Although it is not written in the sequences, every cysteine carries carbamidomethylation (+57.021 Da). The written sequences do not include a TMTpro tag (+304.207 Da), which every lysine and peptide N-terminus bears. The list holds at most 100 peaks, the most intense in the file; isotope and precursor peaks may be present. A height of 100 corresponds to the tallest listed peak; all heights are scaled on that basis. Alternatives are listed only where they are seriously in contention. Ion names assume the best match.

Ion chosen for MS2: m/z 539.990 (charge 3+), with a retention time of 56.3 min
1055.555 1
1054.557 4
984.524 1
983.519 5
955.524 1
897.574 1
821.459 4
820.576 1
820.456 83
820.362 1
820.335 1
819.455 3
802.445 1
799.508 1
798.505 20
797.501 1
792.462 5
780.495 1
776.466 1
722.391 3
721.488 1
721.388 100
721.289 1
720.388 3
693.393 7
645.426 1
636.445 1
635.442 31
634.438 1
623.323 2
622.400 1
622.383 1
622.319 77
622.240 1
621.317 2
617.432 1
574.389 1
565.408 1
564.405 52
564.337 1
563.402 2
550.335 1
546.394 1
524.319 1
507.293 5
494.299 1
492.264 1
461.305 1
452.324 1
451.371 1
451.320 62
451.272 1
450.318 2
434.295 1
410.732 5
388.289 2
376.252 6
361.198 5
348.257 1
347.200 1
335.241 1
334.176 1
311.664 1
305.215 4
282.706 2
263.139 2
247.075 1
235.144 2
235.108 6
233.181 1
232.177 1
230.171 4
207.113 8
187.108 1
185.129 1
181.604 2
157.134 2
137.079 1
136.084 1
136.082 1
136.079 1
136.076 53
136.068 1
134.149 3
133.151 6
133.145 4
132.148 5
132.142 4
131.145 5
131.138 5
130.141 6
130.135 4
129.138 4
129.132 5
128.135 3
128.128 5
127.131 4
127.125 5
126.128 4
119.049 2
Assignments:
| m/z | ion |
|---|---|
| 451.32 | y1+ +K |
| 564.41 | y2+ +L |
| 282.71 | y2++ |
| 635.44 | y3+ +A |
| 798.51 | y4+ +Y |
| 897.57 | y5+ +V |
| 376.25 | b1+ +A |
| 507.29 | b2+ +M |
| 622.32 | b3+ +D |
| 721.39 | b4+ +V |
| 820.46 | b5+ +V |
| 983.52 | b6+ +Y |
| 1054.56 | b7+ +A |
| 434.30 | y1-NH3+ |
| 546.39 | y2-H2O+ |
| 617.43 | y3-H2O+ |
| 780.50 | y4-H2O+ |
| 802.45 | b5-H2O+ |
| 348.26 | a1+ |
| 693.39 | a4+ |
| 792.46 | a5+ |
| 955.52 | a6+ |
| 157.13 | int(AL-CO) |
| 185.13 | int(AL) |
| 207.11 | int(YA-CO) |
| 235.11 | int(YA) |
| 235.14 | int(VY-CO) |
| 247.08 | int(MD) |
| 263.14 | int(VY) |
| 334.18 | int(VYA) |
| 136.08 | immonium Y |
| 305.22 | cleaved tag |
| 126.13 | reporter ion |
| 127.13 | reporter ion |
| 127.13 | reporter ion |
| 128.13 | reporter ion |
| 128.14 | reporter ion |
| 129.13 | reporter ion |
| 129.14 | reporter ion |
| 130.14 | reporter ion |
| 130.14 | reporter ion |
| 131.14 | reporter ion |
| 131.15 | reporter ion |
| 132.14 | reporter ion |
| 132.15 | reporter ion |
| 133.15 | reporter ion |
| 133.15 | reporter ion |
| 134.15 | reporter ion |
| 452.32 | y1+ 13C |
| 565.41 | y2+ 13C |
| 623.32 | b3+ 13C |
| 636.45 | y3+ 13C |
| 722.39 | b4+ 13C |
| 799.51 | y4+ 13C |
| 821.46 | b5+ 13C |
| 984.52 | b6+ 13C |
| 1055.56 | b7+ 13C |
Putative IDs:
- AMDVVYALK | 99%
Formula: C62[13C]14H126N12[15N]4O19S
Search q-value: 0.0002
Measured neutral mass: 1616.948 Da
Peptide ends: one end was not made by the enzyme
Order not shown by the fragments: none

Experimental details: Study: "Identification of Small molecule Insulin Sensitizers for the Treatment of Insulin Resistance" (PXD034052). Species sampled: Mus musculus. Reduction, alkylation, SP3 cleanup, trypsin/Lys-C digestion, TMTpro-16plex labelling, pooling, basic pH reverse-phase fractionation (24 fractions, 12 analysed), stage-tip desalting, LC-MS/MS on Orbitrap Eclipse. Sample details: multiplex: pooled TMTpro-16plex channels of mixed experimental conditions. The digest was prepared with trypsin. MS instrument: Orbitrap Eclipse | fragmentation: HCD.